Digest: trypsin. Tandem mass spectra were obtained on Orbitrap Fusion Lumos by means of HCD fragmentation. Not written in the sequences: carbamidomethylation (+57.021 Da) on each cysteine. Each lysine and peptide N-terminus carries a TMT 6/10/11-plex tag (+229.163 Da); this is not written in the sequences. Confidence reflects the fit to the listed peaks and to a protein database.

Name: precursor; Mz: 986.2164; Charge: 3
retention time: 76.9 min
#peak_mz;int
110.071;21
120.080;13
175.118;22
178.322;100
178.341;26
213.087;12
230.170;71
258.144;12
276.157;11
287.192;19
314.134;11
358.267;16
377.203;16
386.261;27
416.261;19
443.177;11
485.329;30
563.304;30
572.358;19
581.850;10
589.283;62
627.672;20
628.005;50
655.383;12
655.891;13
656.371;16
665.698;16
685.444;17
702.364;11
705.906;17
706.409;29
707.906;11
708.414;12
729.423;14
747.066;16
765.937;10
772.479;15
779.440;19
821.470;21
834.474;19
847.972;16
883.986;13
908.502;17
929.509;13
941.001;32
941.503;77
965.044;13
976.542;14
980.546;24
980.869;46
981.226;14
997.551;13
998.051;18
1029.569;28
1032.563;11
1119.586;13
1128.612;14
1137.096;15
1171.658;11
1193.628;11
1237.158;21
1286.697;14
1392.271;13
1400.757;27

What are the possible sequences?
1. GVVSLSQELSSPEQKAELAEGALR, 99%

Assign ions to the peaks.
175.118 is y(1) +R, 416.261 is y(4) +GAL, 729.423 is y(7) +LAE, 929.509 is y(9) +AE, 707.906 is y(11)²⁺ +QK, 287.192 is b(1) +G, 386.261 is b(2) +V, 485.329 is b(3) +V, 572.358 is b(4) +S, 685.444 is b(5) +L, 772.479 is b(6) +S, 1029.569 is b(8) +QE, 358.267 is a(2), 980.546 is precursor-NH3³⁺, 230.170 is cleaved tag, 708.414 is y(11)²⁺ M+1

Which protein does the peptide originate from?
AP-4 complex subunit mu-1 (AP4M1, O00189), residues 339 to 362.